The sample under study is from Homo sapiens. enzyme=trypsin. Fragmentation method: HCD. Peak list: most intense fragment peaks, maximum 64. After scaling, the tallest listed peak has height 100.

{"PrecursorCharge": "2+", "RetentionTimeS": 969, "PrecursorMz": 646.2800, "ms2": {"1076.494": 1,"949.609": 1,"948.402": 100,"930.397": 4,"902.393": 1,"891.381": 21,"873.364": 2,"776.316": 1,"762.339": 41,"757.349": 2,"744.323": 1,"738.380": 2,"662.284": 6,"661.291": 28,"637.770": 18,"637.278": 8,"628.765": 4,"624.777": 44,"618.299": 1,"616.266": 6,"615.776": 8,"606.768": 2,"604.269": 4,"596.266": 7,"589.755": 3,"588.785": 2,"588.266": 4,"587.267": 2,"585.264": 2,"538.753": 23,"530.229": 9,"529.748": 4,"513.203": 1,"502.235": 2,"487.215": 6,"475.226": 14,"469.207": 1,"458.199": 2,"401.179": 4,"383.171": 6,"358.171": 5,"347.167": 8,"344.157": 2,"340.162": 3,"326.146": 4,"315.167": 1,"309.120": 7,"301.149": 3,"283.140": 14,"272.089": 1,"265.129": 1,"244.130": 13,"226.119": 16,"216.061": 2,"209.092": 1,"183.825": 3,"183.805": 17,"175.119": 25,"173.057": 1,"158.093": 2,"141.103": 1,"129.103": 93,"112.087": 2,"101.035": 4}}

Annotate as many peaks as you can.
[(101.035, "b1"), (112.087, "R-NH3 immonium"), (158.093, "y1-NH3"), (173.057, "internal GD"), (175.119, "y1"), (216.061, "b2"), (244.130, "internal DK"), (301.149, "internal DKG"), (315.167, "internal KGE"), (326.146, "b3-H2O"), (344.157, "b3"), (347.167, "y3"), (383.171, "b4-H2O"), (401.179, "b4"), (458.199, "y4-NH3"), (475.226, "y4"), (529.748, "y10-H2O++"), (538.753, "y10++"), (587.267, "y11-H2O++"), (596.266, "y11++"), (604.269, "y5"), (637.278, "parent-H2O++"), (637.770, "parent-NH3++"), (661.291, "y6"), (744.323, "y7-H2O"), (762.339, "y7"), (873.364, "y8-H2O"), (891.381, "y8"), (930.397, "y9-H2O"), (948.402, "y9"), (1076.494, "y10")]

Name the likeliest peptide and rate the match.
(+43.01)-GDKGETGEQGDR (99%)